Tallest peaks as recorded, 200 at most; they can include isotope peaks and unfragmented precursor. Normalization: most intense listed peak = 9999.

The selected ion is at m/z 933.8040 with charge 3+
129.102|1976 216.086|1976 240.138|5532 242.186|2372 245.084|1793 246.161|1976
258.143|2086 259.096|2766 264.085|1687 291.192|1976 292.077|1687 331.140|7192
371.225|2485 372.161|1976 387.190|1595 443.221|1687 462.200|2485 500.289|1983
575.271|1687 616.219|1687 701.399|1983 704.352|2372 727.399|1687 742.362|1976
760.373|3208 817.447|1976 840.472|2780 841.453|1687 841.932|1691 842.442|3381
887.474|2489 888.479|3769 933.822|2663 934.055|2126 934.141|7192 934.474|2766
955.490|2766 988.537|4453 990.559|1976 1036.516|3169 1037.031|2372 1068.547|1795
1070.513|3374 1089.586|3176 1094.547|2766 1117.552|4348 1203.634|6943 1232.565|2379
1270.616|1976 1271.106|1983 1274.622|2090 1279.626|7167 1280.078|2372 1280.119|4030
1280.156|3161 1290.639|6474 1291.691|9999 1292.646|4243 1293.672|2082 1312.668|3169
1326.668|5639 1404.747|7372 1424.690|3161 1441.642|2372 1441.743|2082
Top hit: LKEEIDLLNRDLDDIEDENEQLK
Posterior probability: 0.90
Next best: none
Theoretical neutral mass: 2798.3822 Da | Share of listed intensity explained: 20% | Species: Homo sapiens | Residues whose order the peaks leave open: L1-K2, E4-D6, L8-D13, I15-D17, E18-Q21, L22-K23
Peak assignments:
- 129.10: y1-18
- 242.19: b2
- 371.23: b3
- 742.36: y6-18
- 760.37: y6
- 841.45: b7
- 841.93: b14^2
- 1036.52: y17^2
- 1117.55: y9
- 1232.57: y10
- 1270.62: b21^2
- 1271.11: b21^2+i
- 1279.63: y21^2
- 1280.12: y21^2+i

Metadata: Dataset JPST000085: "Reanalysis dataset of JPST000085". Taxon: Homo sapiens. Conditions of this sample: strain: 585A1 induced pluripotent stem cell line; material: cells. Peptides were generated by digestion with trypsin. Spectrometer: TripleTOF 5600.